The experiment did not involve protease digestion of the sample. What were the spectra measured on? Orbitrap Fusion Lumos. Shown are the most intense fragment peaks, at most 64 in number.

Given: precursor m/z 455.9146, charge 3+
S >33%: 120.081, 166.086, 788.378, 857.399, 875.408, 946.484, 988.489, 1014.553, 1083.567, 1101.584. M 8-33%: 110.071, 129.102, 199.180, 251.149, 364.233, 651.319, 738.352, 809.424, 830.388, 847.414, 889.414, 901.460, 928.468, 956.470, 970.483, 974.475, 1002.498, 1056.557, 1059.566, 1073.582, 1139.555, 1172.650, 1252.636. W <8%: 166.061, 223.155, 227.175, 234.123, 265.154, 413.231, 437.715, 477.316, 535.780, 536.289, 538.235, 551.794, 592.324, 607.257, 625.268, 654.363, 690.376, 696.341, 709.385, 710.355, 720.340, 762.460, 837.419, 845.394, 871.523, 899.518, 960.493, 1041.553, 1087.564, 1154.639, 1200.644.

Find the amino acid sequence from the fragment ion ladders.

Neutral precursor mass: 1364.722 Da, from m/z 455.9146 at charge 3+.

y ions in order from the C-terminus, measured from water plus a proton (19.018):
y1 166.086: +147.068 = F
y2 265.154: +99.068 = V
y(n) 889.414: +624.260 = a gap of unknown composition
y(n) 1002.498: +113.084 = L/I
y(n) 1139.555: +137.057 = H
y(n) 1252.636: +113.081 = L/I
The whole peptide (MH+) lies 113.09 above the last y ion, matching L/I

Here is the b series, read from the N-terminus and starting from a proton (1.007):
b2 227.175: +226.168 = a mass that would fit L/I + L/I
b3 364.233: +137.058 = H
b4 477.316: +113.083 = L/I
b6 762.460: +285.144 = tentatively E + R, or V + W, order unknown
b7 899.518: +137.058 = H
b8 1014.553: +115.035 = D
b9 1101.584: +87.031 = S
b10 1200.644: +99.060 = V
End of the b ladder to MH+ - H2O: 147.07 = F

These singly charged ions give only part of the sequence: LLHL[285.144 Da]HDSVF. Read L as L or I.

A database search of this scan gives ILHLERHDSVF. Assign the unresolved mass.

ER weighs 285.144, for the gap of 285.144.
Total: 1364.720 Da calculated, 1364.722 Da from the precursor.

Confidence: near certain
Annotated peaks: 166.09 is y1; 265.15 is y2; 889.41 is y7; 1002.50 is y8; 1139.56 is y9; 1252.64 is y10; 227.18 is b2; 364.23 is b3; 477.32 is b4; 762.46 is b6; 899.52 is b7; 1014.55 is b8; 1101.58 is b9; 1200.64 is b10; 1083.57 is b9-H2O; 199.18 is a2; 871.52 is a7; 1073.58 is a9; 1172.65 is a10; 223.16 is int LH-CO; 251.15 is int LH; 536.29 is int HLER; 538.24 is int ERHD; 110.07 is immonium H; 120.08 is immonium F